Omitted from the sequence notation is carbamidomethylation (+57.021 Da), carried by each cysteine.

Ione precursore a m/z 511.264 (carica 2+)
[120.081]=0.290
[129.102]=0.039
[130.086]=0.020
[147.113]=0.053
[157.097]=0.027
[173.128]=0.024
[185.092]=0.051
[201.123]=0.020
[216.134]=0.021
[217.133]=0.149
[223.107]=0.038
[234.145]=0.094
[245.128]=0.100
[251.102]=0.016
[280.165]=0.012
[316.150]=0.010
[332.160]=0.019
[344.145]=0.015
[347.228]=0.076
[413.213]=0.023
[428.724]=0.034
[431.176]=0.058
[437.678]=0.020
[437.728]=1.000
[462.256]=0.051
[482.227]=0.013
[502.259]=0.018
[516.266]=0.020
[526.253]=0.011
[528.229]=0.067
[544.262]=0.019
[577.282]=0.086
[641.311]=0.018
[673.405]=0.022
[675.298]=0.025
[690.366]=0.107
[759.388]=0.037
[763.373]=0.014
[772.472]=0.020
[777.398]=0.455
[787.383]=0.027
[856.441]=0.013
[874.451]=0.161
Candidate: FPSLDDISK (99%)
Modified residues: none
Formula: C46H72N10O16
Intensity explained: 92%
Cleavages seen: 8 of 8
Neutral mass: 1020.513 Da
Cleavage: one end was not made by the enzyme
Annotated peaks: [(147.113, "y(1)"), (234.145, "y(2)"), (347.228, "y(3)"), (462.256, "y(4)"), (577.282, "y(5)"), (690.366, "y(6)"), (777.398, "y(7)"), (874.451, "y(8)"), (437.728, "y(8)^2"), (245.128, "b(2)"), (332.160, "b(3)"), (675.298, "b(6)"), (129.102, "y(1)-H2O"), (130.086, "y(1)-NH3"), (216.134, "y(2)-H2O"), (759.388, "y(7)-H2O"), (856.441, "y(8)-H2O"), (428.724, "y(8)-H2O^2"), (217.133, "a(2)"), (502.259, "precursor-H2O^2"), (157.097, "int(PS-CO)"), (173.128, "int(SL-CO)"), (185.092, "int(PS)"), (201.123, "int(SL)"), (316.150, "int(SLD)"), (344.145, "int(LDD)"), (431.176, "int(SLDD)"), (528.229, "int(PSLDD)"), (641.311, "int(PSLDDI)"), (120.081, "Imm-F")]

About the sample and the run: Sample conditions: run type: standard; material: synthetic tryptic peptide pool. Mass spectrometer Orbitrap Fusion ETD, fragmentation HCD. Origin: chemical peptide synthesis.